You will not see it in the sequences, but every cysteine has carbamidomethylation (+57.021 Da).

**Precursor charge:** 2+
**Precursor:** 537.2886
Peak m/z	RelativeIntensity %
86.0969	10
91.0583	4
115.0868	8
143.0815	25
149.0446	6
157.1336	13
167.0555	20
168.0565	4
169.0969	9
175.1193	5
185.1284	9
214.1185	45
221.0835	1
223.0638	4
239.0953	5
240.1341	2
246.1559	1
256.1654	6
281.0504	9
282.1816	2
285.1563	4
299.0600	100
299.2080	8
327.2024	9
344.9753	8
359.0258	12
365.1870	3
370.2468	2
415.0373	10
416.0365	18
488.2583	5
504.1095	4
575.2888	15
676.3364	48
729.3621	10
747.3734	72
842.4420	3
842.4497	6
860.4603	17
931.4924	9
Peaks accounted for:
ion	m/z
y1+ +R	175.12
y2+ +A	246.16
y4+ +NQ	488.26
y5+ +S	575.29
y6+ +T	676.34
y7+ +A	747.37
y8+ +L	860.46
y9+ +A	931.49
b2+ +AA	143.08
b3+ +A	214.12
b4+ +L	327.20
y7-H2O+	729.36
y7-H2O++	365.19
y8-H2O+	842.45
a2+	115.09
a4+	299.21
AL-CO internal	157.13
AL internal	185.13
AAL internal	256.17
imm L/I	86.10
Potential peptides:
  AAALATSNQAR | 99%
Monoisotopic mass: 1072.5625 Da | Mass error: +0.1 ppm | Matched intensity: 59% | Organism: Pseudomonas aeruginosa | Residues whose order the peaks leave open: N8-Q9

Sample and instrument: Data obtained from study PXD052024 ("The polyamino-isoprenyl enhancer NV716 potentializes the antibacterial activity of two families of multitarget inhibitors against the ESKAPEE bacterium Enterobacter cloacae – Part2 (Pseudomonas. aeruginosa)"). Sample from Pseudomonas aeruginosa BWHPSA046. The digesting enzyme was trypsin. The instrument in this experiment was Q Exactive Plus. Where isotope peaks gave a fragment's charge, it was converted to its singly charged m/z.